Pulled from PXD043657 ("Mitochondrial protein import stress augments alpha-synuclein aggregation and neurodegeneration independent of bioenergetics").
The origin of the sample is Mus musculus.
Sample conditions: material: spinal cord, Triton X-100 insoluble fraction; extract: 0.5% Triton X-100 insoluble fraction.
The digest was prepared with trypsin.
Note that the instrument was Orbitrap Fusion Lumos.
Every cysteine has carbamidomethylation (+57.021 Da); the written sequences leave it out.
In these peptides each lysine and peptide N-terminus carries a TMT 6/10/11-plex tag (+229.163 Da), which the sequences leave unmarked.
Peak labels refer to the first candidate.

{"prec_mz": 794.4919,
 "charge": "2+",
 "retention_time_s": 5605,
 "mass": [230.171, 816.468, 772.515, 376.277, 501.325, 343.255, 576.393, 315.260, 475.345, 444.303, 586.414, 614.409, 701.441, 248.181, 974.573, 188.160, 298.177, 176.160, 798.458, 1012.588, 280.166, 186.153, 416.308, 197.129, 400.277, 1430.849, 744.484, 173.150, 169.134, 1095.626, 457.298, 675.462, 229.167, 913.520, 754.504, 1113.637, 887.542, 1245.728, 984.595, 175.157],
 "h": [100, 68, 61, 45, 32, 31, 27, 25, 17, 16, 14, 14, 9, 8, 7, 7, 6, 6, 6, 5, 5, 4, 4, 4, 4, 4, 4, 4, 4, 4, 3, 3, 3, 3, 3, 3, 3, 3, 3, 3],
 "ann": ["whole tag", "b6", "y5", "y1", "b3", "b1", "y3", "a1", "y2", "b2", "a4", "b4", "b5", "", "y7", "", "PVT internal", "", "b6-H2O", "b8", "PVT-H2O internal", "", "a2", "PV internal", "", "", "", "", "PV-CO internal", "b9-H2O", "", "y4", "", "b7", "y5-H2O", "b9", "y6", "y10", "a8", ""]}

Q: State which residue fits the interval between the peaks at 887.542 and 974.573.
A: The difference is 87.031, which corresponds to serine (S), residue mass 87.032.

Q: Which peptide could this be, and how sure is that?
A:
1. LTGISDPVTVK (confident, 99%)

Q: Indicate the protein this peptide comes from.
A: Noelin (Olfm1, O88998), residues 230 to 240.

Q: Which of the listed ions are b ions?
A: b1, b2, b3, b4, b5, b6, b7, b8 and b9.

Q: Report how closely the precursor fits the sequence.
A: Compared with the calculated m/z (794.4897), the error amounts to +2.7 ppm.

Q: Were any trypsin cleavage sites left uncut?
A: No site was missed.